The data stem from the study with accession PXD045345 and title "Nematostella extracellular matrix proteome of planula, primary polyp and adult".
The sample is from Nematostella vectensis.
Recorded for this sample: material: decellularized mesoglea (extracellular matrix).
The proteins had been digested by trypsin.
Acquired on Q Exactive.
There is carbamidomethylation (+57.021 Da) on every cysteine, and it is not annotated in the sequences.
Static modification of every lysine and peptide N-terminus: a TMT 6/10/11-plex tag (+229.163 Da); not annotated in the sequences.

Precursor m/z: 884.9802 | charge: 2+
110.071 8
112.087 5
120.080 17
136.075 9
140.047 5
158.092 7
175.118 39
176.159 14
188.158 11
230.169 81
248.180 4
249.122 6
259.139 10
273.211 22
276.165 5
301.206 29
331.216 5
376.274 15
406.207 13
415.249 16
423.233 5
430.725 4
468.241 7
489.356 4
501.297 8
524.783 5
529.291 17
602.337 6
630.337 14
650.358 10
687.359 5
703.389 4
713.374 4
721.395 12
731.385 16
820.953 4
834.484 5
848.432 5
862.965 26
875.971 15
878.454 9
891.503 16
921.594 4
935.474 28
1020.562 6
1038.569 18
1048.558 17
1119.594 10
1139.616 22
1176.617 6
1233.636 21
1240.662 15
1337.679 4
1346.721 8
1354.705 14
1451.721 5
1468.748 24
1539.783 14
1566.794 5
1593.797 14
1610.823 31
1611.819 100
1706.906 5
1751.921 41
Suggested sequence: ANNTTFGLAGGIFTR (prob. 0.99)
Modifications: only the fixed ones; Formula: C76[13C]4H126N21[15N]O23; Theoretical neutral mass: 1767.9471 Da; Precursor mass error: -0.7 ppm; Bonds covered: 14 of 14; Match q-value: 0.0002; Species: Nematostella vectensis; Observed mass: 1767.946 Da
Labelled peaks:
110.071 8 ?
112.087 5 imm(R-17)
120.080 17 imm(F)
136.075 9 ?
140.047 5 ?
158.092 7 y1-17
175.118 39 y1
176.159 14 ?
188.158 11 ?
230.169 81 cleaved tag
248.180 4 ?
249.122 6 internal-TF
259.139 10 y2-17
273.211 22 a1
276.165 5 y2
301.206 29 b1
331.216 5 ?
376.274 15 ?
406.207 13 y3-17
415.249 16 b2
423.233 5 y3
430.725 4 ?
468.241 7 ?
489.356 4 ?
501.297 8 a3
524.783 5 ?
529.291 17 b3
602.337 6 ?
630.337 14 b4
650.358 10 y6
687.359 5 ?
703.389 4 y7-18
713.374 4 b5-18
721.395 12 y7
731.385 16 b5
820.953 4 ?
834.484 5 y8
848.432 5 ?
862.965 26 ?
875.971 15 p-18^2+
878.454 9 b6
891.503 16 y9
921.594 4 ?
935.474 28 b7
1020.562 6 y10-18
1038.569 18 y10
1048.558 17 b8
1119.594 10 b9
1139.616 22 y11
1176.617 6 b10
1233.636 21 b11
1240.662 15 y12
1337.679 4 y13-17
1346.721 8 b12
1354.705 14 y13
1451.721 5 y14-17
1468.748 24 y14
1539.783 14 ?
1566.794 5 ?
1593.797 14 ?
1610.823 31 ?
1611.819 100 ?
1706.906 5 ?
1751.921 41 ?